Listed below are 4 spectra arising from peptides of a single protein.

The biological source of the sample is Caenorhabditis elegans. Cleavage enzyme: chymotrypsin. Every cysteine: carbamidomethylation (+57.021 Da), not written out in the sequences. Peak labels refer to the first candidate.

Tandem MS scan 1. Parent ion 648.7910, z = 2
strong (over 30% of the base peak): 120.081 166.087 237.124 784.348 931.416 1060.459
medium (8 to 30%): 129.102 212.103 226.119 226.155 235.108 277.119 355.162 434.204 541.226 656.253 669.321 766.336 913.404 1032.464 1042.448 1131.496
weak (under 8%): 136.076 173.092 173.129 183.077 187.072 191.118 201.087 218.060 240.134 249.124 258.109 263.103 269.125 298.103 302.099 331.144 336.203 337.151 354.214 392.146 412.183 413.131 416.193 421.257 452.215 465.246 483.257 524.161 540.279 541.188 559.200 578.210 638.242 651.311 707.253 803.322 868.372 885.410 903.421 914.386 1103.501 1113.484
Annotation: 166.087 -> y1 +F, 237.124 -> y2 +A, 226.155 -> b2 +KP, 354.214 -> b3 +Q, 483.257 -> b4 +E, 540.279 -> b5 +G, 669.321 -> b6 +E, 784.348 -> b7 +D, 931.416 -> b8 +F, 1060.459 -> b9 +E, 1131.496 -> b10 +A, 336.203 -> b3-H2O, 465.246 -> b4-H2O, 651.311 -> b6-H2O, 766.336 -> b7-H2O, 913.404 -> b8-H2O, 914.386 -> b8-NH3, 1042.448 -> b9-H2O, 1113.484 -> b10-H2O, 903.421 -> a8, 1032.464 -> a9, 1103.501 -> a10, 173.092 -> int(EA-CO), 183.077 -> int(EA-H2O), 187.072 -> int(EG), 201.087 -> int(EA), 226.119 -> int(PQ), 235.108 -> int(DF-CO), 249.124 -> int(FE-CO), 258.109 -> int(QE), 263.103 -> int(DF), 277.119 -> int(FE), 302.099 -> int(GED), 337.151 -> int(PQE-H2O), 355.162 -> int(PQE), 392.146 -> int(EDF), 412.183 -> int(PQEG), 541.226 -> int(PQEGE), 656.253 -> int(PQEGED), 120.081 -> imm(F)
Best candidate: KPQEGEDFEAF
Certainty: 0.99
Close rivals: none

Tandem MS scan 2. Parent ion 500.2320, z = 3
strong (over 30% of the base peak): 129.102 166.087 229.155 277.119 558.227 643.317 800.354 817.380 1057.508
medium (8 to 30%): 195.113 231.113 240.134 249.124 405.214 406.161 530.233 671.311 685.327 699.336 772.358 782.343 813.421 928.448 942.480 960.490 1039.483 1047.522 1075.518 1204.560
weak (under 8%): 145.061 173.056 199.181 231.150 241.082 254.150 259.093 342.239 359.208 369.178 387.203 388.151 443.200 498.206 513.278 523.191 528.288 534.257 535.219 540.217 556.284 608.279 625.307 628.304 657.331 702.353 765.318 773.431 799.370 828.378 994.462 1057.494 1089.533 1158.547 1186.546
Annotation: 166.087 -> y1 +F, 699.336 -> y5, 828.378 -> y6 +E, 173.056 -> b2 +DG, 558.227 -> b5 +DRN, 671.311 -> b6 +L, 800.354 -> b7 +E, 928.448 -> b8 +K, 1075.518 -> b9 +F, 1204.560 -> b10 +E, 277.119 -> y2-H2O, 406.161 -> y3-H2O, 540.217 -> b5-H2O, 782.343 -> b7-H2O, 1057.508 -> b9-H2O, 1186.546 -> b10-H2O, 145.061 -> a2, 530.233 -> a5, 643.317 -> a6, 772.358 -> a7, 1047.522 -> a9, 241.082 -> int(EE-H2O), 259.093 -> int(EE), 387.203 -> int(EKF-H2O), 405.214 -> int(EKF), 443.200 -> int(GDRN), 513.278 -> int(RNLE), 534.257 -> int(EKFE)
Best candidate: DGDRNLEKFEEF
Certainty: 0.99
Close rivals: none

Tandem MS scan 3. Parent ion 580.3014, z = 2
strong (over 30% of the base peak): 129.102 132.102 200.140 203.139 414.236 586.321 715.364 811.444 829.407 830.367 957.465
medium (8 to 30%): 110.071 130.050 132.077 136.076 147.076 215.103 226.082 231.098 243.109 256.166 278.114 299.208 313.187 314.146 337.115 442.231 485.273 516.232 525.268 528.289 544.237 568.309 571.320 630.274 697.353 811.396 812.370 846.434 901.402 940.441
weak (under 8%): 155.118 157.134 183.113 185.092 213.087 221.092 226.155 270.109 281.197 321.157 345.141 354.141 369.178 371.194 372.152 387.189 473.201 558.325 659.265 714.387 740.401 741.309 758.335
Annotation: 132.102 -> y1 +L, 203.139 -> y2 +A, 200.140 -> b2 +AK, 299.208 -> b3 +V, 414.236 -> b4 +D, 485.273 -> b5 +A, 586.321 -> b6 +T, 715.364 -> b7 +E, 829.407 -> b8 +N, 957.465 -> b9 +Q, 313.187 -> y3-H2O, 183.113 -> b2-NH3, 281.197 -> b3-H2O, 568.309 -> b6-H2O, 697.353 -> b7-H2O, 811.396 -> b8-H2O, 940.441 -> b9-NH3, 558.325 -> a6, 213.087 -> int(TE-H2O), 215.103 -> int(VD), 231.098 -> int(TE), 243.109 -> int(NQ), 314.146 -> int(NQA), 345.141 -> int(TEN), 354.141 -> int(ENQ-H2O), 372.152 -> int(ENQ), 387.189 -> int(VDAT), 473.201 -> int(TENQ)
Best candidate: AKVDATENQAL
Certainty: 0.99
Close rivals: none

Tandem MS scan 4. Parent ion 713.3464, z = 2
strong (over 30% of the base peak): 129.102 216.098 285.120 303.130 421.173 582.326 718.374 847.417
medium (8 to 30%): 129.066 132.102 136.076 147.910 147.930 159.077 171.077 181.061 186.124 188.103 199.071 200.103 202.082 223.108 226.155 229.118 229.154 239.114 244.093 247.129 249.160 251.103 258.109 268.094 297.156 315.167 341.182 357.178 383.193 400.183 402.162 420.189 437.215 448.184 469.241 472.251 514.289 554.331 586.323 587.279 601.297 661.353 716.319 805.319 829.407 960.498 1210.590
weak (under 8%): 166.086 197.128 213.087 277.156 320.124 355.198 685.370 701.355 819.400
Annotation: 132.102 -> y1 +L, 247.129 -> y2 +D, 661.353 -> y6, 718.374 -> y7 +G, 847.417 -> y8 +E, 960.498 -> y9 +L, 1210.590 -> y11 +SY, 216.098 -> b2 +TN, 303.130 -> b3 +S, 229.118 -> y2-H2O, 357.178 -> y3-H2O, 829.407 -> y8-H2O, 199.071 -> b2-NH3, 285.120 -> b3-H2O, 448.184 -> b4-H2O, 188.103 -> a2, 159.077 -> int(SA), 186.124 -> int(GK), 200.103 -> int(AQ), 202.082 -> int(NS), 223.108 -> int(SY-CO), 244.093 -> int(QD), 249.160 -> int(YL-CO), 251.103 -> int(SY), 277.156 -> int(YL), 297.156 -> int(EGK-H2O), 315.167 -> int(EGK), 402.162 -> int(SAQD), 136.076 -> imm(Y)
Best candidate: TNSYLEGKSAQDL
Certainty: 0.99
Close rivals: none

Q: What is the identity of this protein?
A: Protein disulfide-isomerase 1 (pdi-1, Q17967).

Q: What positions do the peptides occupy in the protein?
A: AKVDATENQAL (79-89), KPQEGEDFEAF (328-338), TNSYLEGKSAQDL (339-351), DGDRNLEKFEEF (453-464).

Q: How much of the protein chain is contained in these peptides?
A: Coverage = 47/485 residues = 10%.